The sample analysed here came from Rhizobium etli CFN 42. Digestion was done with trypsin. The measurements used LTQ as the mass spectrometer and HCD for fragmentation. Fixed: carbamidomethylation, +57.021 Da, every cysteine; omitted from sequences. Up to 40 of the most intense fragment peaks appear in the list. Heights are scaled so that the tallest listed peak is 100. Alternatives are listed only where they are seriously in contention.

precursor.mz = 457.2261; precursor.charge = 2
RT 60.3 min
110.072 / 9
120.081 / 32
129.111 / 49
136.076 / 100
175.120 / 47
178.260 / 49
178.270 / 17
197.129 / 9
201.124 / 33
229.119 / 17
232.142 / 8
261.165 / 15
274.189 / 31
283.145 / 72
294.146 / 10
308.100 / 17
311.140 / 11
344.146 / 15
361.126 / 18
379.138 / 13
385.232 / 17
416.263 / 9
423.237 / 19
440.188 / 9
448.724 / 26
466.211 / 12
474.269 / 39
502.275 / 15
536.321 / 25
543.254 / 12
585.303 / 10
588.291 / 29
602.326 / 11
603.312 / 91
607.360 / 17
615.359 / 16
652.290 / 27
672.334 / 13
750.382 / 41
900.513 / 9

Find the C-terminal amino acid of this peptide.
R (arginine).

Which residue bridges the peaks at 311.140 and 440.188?
Taking the difference yields 129.048, in agreement with glutamine (Q) with deamidation, residue mass 129.043.

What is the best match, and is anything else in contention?
YFQ[Deamidated]AEVR (99%)

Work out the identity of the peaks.
136.08 [immonium Y], 603.31 [y5], 283.15 [a2], 175.12 [y1], 750.38 [y6], 474.27 [y4], 201.12 [int(EV-CO)], 120.08 [immonium F], 274.19 [y2], 229.12 [int(EV)], 311.14 [b2], 585.30 [y5-H2O], 440.19 [b3]

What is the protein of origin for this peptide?
Inosine-5'-monophosphate dehydrogenase (guaB, Q2KC31), residues 406 to 412.

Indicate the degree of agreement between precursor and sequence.
The mass error is +3.8 ppm, as the calculated m/z is 457.2243.